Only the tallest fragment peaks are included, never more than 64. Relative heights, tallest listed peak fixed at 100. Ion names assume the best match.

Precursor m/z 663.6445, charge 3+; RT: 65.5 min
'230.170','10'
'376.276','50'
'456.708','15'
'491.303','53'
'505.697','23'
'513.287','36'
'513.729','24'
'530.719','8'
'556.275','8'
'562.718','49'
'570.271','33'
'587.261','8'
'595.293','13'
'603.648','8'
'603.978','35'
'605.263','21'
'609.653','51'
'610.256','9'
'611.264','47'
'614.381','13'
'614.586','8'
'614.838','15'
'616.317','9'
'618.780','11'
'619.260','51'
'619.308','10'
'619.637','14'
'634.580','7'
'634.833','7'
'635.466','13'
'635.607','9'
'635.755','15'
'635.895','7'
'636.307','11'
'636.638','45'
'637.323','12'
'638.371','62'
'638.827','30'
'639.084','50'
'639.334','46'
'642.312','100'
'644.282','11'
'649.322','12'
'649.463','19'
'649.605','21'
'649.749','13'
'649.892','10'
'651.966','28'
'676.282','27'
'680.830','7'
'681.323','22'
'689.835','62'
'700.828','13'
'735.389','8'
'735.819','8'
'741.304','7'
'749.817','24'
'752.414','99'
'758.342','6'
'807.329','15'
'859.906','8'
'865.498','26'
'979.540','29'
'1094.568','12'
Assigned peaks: y1 +K[TMT6plex] at 376.276, y2 +D at 491.303, y3 +F at 638.371, y4 +N at 752.414, y5 +L at 865.498, y6 +N at 979.540, y7 +D at 1094.568, y8²⁺ +H at 616.317, y9²⁺ +M[Oxidation] at 689.835, b3 +[TMT6plex]-S[Phospho]VD at 611.264, b6²⁺ +M[Oxidation]HD at 505.697, b7²⁺ +N at 562.718, b8²⁺ +L at 619.260, b9²⁺ +N at 676.282, b10²⁺ +F at 749.817, b11²⁺ +D at 807.329, y4-NH3 at 735.389, y9-H2O²⁺ at 680.830, y9-NH3²⁺ at 681.323, b3-H3PO4 at 513.287, b6-H3PO4²⁺ at 456.708, b7-H3PO4²⁺ at 513.729, b8-H3PO4²⁺ at 570.271, b8-H2O²⁺ at 610.256, b10-H3PO4²⁺ at 700.828, b10-NH3²⁺ at 741.304, b11-H3PO4²⁺ at 758.342, precursor-CH4SO³⁺ at 642.312, whole tag at 230.170
Peptide candidates:
1. [TMT6plex]-S[Phospho]VDM[Oxidation]HDNLNFDK[TMT6plex] (0.99)
Modifications: a TMT 6/10/11-plex tag on the N-terminus, phosphorylation on S1, oxidation on M4 and a TMT 6/10/11-plex tag on K12
Monoisotopic mass: 1987.9116 Da
Mass error: +0.0 ppm
Share of listed intensity explained: 61%
Backbone bonds with an ion: 9 of 11
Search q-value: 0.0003
Taxon: Plasmodium falciparum
Precursor neutral mass: 1987.912 Da
Stretches of unproven order: S1-D3

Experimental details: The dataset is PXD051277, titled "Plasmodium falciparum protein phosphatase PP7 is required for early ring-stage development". Taxon: Plasmodium falciparum 3D7. Experimental condition: strain: 3D7 DiCre PP7-HA:loxP; material: schizonts (saponin-lysed parasite pellet); medium: RPMI 1640 with Albumax II in human erythrocytes; extract: SMOAC phosphopeptide enrichment, basic reversed-phase fractionation; tmt channels: vehicle (DMSO) vs rapamycin-induced PP7 disruption, 5 each; fraction: fraction 4. Proteolytic enzyme: trypsin. Fragmentation was carried out by CID, with Orbitrap Eclipse as the instrument.